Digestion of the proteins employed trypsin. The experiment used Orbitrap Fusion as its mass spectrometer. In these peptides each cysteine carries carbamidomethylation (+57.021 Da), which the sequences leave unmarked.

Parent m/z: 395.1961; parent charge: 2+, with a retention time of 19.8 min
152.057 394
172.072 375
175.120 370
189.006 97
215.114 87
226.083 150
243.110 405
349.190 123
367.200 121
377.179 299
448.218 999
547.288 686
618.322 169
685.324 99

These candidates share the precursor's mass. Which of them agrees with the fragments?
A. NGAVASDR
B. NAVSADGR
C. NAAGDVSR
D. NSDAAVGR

A = NGAVASDR.

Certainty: 0.99
What each peak is: b2 (172.072), y1 (175.120), a3 (215.114), b3-NH3 (226.083), b3 (243.110), y3 (377.179), y4 (448.218), y5 (547.288), y6 (618.322)